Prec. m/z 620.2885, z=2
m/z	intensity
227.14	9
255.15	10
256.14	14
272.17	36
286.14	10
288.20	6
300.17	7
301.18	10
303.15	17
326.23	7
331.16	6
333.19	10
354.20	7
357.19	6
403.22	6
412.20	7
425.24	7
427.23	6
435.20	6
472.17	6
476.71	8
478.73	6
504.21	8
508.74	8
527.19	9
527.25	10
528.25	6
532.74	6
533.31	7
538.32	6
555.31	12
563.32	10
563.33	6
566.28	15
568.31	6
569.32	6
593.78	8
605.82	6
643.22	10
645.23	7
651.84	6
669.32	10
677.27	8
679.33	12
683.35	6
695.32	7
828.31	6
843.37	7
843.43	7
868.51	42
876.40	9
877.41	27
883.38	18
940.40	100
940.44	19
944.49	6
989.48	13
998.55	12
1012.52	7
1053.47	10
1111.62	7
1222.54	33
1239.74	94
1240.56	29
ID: WLGGM[Oxidation]MTNWK
Assignment confidence: 0.50
Competing matches: WLGGMM[Oxidation]TNWK (prob. 0.45)
Organism: Brucella abortus
Precursor neutral mass: 1238.562 Da
Annotation, taking the likeliest candidate:
ion	m/z
y2	333.19
y5	679.33
y7	883.38
y8	940.40
y9	1053.47
y9^2+	527.25
b2	300.17
b3	357.19
y5-H2O^2+	331.16
y8-CH4SO	876.40
y9-CH4SO	989.48
b8-CH4SO	843.37
a2	272.17

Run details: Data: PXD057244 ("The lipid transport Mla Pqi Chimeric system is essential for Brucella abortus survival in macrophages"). Sample origin: Brucella abortus. The sample: material: cell lysate; extract: Strep-tag affinity pull-down of MpcA (MagStrep XT beads). Enzyme used for proteolysis: trypsin. The mass spectrometer used for acquisition was timsTOF Pro.